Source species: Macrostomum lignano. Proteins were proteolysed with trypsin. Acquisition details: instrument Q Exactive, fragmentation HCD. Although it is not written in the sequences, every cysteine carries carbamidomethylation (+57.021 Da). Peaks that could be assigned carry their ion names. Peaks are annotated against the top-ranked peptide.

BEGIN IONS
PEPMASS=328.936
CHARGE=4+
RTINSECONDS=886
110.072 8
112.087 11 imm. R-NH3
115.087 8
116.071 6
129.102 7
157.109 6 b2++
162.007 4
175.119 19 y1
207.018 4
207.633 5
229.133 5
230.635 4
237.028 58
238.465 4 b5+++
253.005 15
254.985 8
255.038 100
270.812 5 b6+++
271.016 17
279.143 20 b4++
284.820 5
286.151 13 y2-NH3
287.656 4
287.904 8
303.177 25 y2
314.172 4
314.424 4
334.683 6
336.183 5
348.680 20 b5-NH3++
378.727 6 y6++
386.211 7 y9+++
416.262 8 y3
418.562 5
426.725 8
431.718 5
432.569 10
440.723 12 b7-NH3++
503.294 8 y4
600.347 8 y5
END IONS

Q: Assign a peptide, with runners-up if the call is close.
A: RREDRPSIQR, probability 99%

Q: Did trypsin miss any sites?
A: Missed after R1 and R2; count 2.